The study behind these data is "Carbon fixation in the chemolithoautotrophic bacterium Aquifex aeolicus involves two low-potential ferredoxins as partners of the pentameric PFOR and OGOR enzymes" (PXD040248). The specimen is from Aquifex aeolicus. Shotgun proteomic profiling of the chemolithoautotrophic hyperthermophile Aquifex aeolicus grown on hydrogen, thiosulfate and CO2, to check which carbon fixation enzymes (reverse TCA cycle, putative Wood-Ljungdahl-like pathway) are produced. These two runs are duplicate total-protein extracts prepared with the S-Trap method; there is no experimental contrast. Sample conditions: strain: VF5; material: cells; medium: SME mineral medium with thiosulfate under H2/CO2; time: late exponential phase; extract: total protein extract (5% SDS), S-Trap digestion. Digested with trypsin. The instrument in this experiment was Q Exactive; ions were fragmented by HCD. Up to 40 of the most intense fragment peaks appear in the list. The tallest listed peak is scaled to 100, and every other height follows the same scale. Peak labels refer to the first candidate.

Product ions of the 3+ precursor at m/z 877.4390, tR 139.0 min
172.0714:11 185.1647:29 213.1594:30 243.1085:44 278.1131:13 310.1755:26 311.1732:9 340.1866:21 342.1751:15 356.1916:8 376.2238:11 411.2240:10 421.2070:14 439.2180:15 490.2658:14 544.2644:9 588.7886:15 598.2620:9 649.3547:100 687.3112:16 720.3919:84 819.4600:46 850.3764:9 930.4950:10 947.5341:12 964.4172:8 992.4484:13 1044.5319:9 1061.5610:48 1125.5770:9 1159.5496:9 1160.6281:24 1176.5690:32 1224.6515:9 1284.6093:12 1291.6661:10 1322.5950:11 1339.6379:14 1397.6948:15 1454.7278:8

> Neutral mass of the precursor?
Mass (neutral) 2629.295 Da, computed as (m/z − 1.00728) × 3.

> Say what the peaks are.
y2 +YK	310.1755
y3 +E	439.2180
y5 +PI	649.3547
y6 +A	720.3919
y7 +V	819.4600
y9 +NQ	1061.5610
y10 +V	1160.6281
y11 +M	1291.6661
y12 +Y	1454.7278
b2 +VI	213.1594
b3 +Y	376.2238
b4 +N	490.2658
b9	992.4484
b11 +IA	1176.5690
b12 +Y	1339.6379
y3-H2O	421.2070
y8-NH3	930.4950
y9-NH3	1044.5319
b11-NH3	1159.5496
b12-NH3	1322.5950
a2	185.1647
int. NQ	243.1085
int. YN	278.1131
int. PIE	340.1866
int. VNQ	342.1751
int. APIE	411.2240

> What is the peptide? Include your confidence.
VIYNPGTC(+57.02)SIAYMVNQVAPIEYK (99%)

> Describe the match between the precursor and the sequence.
The deviation from the calculated m/z of 877.4380 is +1.2 ppm.

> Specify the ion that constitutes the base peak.
The peak at m/z 649.3547 is assigned to y5, which represents the last 5 residues (PIEYK), charge 1+.

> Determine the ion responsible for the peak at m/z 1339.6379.
m/z 1339.6379 is labelled b12, which refers to the first 12 residues (VIYNPGTCSIAY), charge 1+.

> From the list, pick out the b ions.
b2, b3, b4, b9, b11 and b12.